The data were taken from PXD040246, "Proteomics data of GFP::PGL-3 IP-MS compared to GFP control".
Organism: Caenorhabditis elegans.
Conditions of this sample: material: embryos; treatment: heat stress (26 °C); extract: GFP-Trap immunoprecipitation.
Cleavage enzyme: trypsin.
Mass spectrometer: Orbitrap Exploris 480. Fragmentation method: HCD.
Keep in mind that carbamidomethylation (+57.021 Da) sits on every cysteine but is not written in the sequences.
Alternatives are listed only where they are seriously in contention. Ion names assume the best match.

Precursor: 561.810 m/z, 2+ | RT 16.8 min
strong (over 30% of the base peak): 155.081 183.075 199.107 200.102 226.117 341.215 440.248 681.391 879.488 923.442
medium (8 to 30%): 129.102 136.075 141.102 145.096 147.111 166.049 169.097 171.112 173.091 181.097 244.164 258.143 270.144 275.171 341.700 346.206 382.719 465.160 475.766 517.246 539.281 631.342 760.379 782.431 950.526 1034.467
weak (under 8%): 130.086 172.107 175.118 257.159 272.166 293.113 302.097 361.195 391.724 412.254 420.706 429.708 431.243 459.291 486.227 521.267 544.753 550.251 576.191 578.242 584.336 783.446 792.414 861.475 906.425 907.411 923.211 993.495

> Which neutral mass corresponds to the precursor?
With 1.00728 as the proton mass, (m/z − 1.00728) × 2 = 1121.605 Da.

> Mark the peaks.
* 147.111 = y1
* 244.164 = y2
* 341.215 = y3
* 412.254 = y4
* 584.336 = y6
* 681.391 = y7
* 782.431 = y8
* 391.724 = y8(2+)
* 879.488 = y9
* 440.248 = y9(2+)
* 950.526 = y10
* 475.766 = y10(2+)
* 173.091 = b2
* 539.281 = b6
* 129.102 = y1-H2O
* 130.086 = y1-NH3
* 382.719 = y8-H2O(2+)
* 861.475 = y9-H2O
* 431.243 = y9-H2O(2+)
* 155.081 = b2-H2O
* 226.117 = b3-H2O
* 521.267 = b6-H2O
* 145.096 = a2
* 141.102 = AP-CO internal
* 169.097 = AP internal
* 171.112 = PT-CO internal
* 181.097 = PT-H2O internal
* 199.107 = PT internal
* 270.144 = TAP internal

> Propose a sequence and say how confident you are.
ATAPTPTAAPPK, confident

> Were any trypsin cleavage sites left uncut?
Missed sites: 0.

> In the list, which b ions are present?
b2 and b6.

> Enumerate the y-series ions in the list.
y1, y2, y3, y4, y6, y7, y8, y9 and y10.

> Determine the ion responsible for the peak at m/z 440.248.
m/z 440.248 is identified as y9(2+), representing the last 9 residues (PTPTAAPPK), charge 2+.